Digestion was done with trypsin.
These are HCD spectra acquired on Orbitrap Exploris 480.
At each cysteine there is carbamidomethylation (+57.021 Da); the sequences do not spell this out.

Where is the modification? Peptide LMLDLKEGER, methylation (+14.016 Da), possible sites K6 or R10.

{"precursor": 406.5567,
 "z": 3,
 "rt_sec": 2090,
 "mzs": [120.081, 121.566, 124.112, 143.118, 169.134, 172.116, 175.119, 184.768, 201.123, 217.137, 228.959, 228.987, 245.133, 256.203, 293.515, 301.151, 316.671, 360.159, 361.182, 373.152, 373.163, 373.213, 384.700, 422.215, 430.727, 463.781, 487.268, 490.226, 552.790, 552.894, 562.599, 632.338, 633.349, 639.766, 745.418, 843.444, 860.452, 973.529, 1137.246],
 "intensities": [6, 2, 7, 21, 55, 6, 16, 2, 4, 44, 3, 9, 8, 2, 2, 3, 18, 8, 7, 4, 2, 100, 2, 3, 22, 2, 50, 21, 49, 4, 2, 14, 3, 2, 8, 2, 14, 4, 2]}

Placement on K6 fits y1 at 175.119, y3 at 361.182 and y4 at 490.226; placement on R10 does not. The modification lies on K6, hence LMLDLK(me)EGER.

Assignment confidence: 0.90
Matched peaks:
175.119 y1
217.137 a2
245.133 b2
256.203 int. LK(me)
316.671 y5^2
360.159 int. MLD
361.182 y3
373.213 y6^2
422.215 y7-NH3^2
430.727 y7^2
487.268 y8^2
490.226 y4
552.790 y9^2
632.338 y5
745.418 y6
860.452 y7
973.529 y8